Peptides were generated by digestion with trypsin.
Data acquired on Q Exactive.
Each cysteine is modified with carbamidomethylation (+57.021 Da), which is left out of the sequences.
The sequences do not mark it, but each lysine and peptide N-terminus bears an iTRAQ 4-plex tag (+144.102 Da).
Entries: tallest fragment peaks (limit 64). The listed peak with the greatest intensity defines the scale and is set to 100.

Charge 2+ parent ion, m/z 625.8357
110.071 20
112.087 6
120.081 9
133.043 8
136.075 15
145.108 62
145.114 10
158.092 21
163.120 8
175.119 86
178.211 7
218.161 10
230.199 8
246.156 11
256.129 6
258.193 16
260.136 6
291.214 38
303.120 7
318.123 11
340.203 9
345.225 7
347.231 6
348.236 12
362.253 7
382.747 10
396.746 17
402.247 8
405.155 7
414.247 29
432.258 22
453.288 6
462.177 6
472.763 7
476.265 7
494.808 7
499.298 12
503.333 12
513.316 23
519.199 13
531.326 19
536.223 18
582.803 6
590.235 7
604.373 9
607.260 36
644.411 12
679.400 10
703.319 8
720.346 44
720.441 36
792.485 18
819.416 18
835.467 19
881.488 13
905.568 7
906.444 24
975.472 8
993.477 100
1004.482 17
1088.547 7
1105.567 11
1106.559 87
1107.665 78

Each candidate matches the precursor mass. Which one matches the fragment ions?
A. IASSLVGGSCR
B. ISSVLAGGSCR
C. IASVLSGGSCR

Choice B, ISSVLAGGSCR.

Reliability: near certain, 99%
What each peak is:
  112.09 imm(R-NH3)
  133.04 imm(C(cam))
  145.11 whole tag
  158.09 y(1)-NH3
  175.12 y(1)
  230.20 a(1)
  258.19 b(1)
  318.12 y(2)-NH3
  345.23 b(2)
  405.16 y(3)-NH3
  414.25 b(3)-H2O
  432.26 b(3)
  462.18 y(4)-NH3
  503.33 a(4)
  513.32 b(4)-H2O
  519.20 y(5)-NH3
  531.33 b(4)
  536.22 y(5)
  590.24 y(6)-NH3
  607.26 y(6)
  644.41 b(5)
  703.32 y(7)-NH3
  720.35 y(7)
  819.42 y(8)
  906.44 y(9)
  975.47 y(10)-H2O
  993.48 y(10)